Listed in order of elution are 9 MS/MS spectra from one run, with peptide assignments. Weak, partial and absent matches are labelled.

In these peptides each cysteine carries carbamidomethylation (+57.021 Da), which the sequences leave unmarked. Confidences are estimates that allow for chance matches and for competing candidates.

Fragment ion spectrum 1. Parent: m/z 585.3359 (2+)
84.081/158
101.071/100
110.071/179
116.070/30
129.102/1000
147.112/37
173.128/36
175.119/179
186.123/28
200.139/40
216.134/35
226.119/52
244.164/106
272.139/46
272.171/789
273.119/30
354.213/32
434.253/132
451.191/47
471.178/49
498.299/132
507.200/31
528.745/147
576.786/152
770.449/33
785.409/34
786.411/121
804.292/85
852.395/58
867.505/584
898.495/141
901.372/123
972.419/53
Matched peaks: 175.119 is y1+ +R; 272.171 is y2+ +P; 770.449 is y6+; 867.505 is y7+ +P; 434.253 is y7++; 498.299 is y8++ +K; 898.495 is b8+; 216.134 is internal SK; 226.119 is internal PQ; 354.213 is internal KPQ; 84.081 is immonium K-NH3; 101.071 is immonium Q
Candidate peptides:
1) SSKPQKLEPR - highly likely
Theoretical neutral mass: 1168.6564 Da
Intensity explained: 49%

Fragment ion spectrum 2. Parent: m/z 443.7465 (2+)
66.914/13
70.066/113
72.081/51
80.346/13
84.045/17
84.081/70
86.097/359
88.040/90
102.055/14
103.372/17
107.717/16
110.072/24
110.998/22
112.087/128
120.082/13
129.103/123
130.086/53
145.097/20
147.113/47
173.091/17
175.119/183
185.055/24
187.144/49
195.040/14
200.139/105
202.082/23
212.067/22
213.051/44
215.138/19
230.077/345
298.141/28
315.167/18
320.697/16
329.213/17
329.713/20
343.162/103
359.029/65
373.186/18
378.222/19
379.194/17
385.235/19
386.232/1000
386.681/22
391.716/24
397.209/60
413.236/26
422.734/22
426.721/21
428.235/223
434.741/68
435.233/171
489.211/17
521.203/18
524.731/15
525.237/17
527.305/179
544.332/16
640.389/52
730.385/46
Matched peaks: 175.119 is y1+ +R; 544.332 is y4+ +VNR; 329.213 is y5++ +L; 386.232 is y6++ +N; 230.077 is b2+ +DN; 343.162 is b3+ +L; 428.235 is y3-NH3+; 527.305 is y4-NH3+; 640.389 is y5-NH3+; 320.697 is y5-NH3++; 212.067 is b2-H2O+; 213.051 is b2-NH3+; 88.040 is a1+; 202.082 is a2+; 315.167 is a3+; 434.741 is parent-H2O++; 435.233 is parent-NH3++; 72.081 is immonium V; 86.097 is immonium L/I; 112.087 is immonium R-NH3
Candidate peptides:
1) DNLVNRR - about even

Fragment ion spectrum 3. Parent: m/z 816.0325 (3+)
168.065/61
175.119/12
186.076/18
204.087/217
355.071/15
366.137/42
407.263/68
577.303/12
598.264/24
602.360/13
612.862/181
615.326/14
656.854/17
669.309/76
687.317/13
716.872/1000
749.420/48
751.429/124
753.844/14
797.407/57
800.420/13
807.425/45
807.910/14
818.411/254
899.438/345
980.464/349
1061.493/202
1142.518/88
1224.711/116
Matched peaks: none made
Candidate peptides: unassigned

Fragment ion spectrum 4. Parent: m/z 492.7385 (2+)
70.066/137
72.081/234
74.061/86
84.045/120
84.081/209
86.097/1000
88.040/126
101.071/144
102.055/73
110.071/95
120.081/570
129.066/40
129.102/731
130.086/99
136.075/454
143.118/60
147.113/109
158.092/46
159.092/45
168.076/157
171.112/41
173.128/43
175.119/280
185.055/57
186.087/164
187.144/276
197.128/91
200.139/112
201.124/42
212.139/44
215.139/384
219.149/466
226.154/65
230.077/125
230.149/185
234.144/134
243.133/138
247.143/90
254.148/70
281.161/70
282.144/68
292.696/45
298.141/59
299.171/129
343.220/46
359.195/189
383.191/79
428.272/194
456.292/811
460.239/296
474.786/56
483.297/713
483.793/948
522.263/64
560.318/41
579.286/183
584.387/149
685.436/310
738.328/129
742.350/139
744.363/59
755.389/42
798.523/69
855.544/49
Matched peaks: 147.113 is y1+ +K; 234.144 is y2+ +S; 460.239 is y4+ +PE; 738.328 is y6+ +YD; 247.143 is b2+ +FV; 129.102 is y1-H2O+; 130.086 is y1-NH3+; 219.149 is a2+; 70.066 is immonium P; 72.081 is immonium V; 84.045 is immonium E-H2O; 84.081 is immonium K-NH3; 88.040 is immonium D; 102.055 is immonium E; 120.081 is immonium F; 136.075 is immonium Y
Candidate peptides:
1) FVYDPESK - more likely than not

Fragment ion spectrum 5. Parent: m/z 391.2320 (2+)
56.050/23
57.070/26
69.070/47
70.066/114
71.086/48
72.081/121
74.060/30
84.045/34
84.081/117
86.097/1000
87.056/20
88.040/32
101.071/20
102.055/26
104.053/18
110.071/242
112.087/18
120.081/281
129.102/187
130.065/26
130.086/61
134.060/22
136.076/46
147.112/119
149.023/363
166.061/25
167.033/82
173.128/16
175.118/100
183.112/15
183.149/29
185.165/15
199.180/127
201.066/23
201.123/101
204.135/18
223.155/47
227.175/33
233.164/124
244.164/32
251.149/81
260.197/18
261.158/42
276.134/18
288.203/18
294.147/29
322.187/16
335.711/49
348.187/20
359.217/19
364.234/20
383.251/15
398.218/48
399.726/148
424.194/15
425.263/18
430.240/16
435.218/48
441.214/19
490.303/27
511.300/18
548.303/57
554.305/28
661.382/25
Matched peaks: none made
Candidate peptides: unidentified

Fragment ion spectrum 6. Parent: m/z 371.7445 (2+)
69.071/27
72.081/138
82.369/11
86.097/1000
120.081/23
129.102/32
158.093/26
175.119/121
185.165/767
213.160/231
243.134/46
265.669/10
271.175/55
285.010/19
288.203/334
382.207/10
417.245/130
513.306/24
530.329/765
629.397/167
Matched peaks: none made
Candidate peptides: no confident match

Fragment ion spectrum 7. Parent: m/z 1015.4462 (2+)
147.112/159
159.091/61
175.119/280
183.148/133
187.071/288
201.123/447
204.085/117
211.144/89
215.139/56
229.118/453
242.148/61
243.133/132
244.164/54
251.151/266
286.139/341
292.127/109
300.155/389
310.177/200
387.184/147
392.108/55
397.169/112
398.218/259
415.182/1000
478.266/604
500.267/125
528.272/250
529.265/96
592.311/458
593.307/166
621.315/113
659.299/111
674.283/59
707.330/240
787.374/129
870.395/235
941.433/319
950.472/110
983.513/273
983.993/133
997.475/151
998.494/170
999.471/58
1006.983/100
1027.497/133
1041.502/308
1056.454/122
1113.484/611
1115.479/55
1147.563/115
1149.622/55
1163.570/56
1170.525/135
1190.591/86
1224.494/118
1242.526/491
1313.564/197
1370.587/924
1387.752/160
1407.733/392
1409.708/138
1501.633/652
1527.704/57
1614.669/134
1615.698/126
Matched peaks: none made
Candidate peptides: not identified

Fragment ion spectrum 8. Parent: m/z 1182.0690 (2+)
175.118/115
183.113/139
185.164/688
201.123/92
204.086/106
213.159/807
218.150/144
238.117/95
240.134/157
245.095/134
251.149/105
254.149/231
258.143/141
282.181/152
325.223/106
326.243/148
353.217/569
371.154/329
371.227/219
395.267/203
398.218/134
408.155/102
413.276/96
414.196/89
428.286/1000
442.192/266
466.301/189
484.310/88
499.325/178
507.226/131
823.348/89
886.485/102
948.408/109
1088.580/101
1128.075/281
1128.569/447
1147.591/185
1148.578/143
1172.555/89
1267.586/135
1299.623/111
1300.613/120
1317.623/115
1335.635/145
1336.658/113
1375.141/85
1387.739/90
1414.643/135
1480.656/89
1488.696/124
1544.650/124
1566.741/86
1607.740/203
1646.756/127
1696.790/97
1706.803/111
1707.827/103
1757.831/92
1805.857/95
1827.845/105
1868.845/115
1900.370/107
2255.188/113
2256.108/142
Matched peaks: none made
Candidate peptides: no confident match

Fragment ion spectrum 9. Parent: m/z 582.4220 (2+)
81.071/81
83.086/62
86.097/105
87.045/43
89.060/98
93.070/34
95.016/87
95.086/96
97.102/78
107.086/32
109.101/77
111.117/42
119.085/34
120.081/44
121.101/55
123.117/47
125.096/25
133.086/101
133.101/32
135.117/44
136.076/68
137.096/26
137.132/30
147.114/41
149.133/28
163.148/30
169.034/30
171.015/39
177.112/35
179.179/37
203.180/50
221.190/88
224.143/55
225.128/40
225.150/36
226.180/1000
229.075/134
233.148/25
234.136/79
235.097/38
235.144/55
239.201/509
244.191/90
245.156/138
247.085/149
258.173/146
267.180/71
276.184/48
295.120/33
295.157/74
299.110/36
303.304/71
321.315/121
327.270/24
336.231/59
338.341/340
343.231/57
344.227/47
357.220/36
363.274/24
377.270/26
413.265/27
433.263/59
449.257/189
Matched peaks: none made
Candidate peptides: unknown

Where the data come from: Organism: Nasonia vitripennis. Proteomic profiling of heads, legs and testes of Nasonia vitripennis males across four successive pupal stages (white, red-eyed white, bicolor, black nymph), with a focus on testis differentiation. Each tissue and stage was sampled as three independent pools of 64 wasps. Digestion protease: trypsin. Mass spectrometer used: Q Exactive HF.